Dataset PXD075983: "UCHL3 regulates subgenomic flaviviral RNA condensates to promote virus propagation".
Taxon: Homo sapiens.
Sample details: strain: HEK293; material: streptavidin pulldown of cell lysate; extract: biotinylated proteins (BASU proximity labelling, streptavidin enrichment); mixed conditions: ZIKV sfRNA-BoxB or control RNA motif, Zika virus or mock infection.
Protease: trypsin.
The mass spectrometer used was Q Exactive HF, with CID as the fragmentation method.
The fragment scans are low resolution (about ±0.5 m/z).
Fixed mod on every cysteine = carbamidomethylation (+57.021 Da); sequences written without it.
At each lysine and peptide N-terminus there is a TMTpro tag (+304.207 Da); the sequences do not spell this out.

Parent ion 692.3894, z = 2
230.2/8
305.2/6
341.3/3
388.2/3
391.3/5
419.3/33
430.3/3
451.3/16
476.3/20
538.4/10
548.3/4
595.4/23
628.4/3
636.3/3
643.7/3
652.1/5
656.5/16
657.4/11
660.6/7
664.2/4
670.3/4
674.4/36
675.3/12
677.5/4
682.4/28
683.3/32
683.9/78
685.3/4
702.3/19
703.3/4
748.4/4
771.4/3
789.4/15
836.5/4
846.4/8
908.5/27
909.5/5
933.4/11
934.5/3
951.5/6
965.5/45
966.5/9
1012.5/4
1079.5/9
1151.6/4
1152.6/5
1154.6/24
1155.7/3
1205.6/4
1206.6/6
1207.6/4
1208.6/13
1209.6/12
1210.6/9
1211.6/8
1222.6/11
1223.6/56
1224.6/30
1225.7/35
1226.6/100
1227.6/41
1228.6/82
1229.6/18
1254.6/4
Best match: NGPESGSK [99%]
PTMs: only the fixed ones; Molecular formula: C46[13C]14H100N12[15N]4O20; Monoisotopic mass: 1382.7651 Da; Error: -0.6 ppm; Matched intensity: 31%; Cleavages seen: 6 of 7; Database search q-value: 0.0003; Protein match: Mediator of RNA polymerase II transcription subunit 17 (MED17, Q9NVC6); Position in protein: 584-591; Species: Homo sapiens; Precursor neutral mass: 1382.764 Da
Peak labels: 391.3 a(1), 419.3 b(1), 451.3 y(1), 476.3 b(2), 538.4 y(2), 595.4 y(3), 682.4 y(4), 683.3 p-H2O 2+, 685.3 b(4)-NH3, 702.3 b(4), 703.3 b(4) isotope, 771.4 b(5)-H2O, 789.4 b(5), 846.4 b(6), 908.5 y(6), 909.5 y(6) isotope, 933.4 b(7), 934.5 b(7) isotope, 965.5 y(7), 966.5 y(7) isotope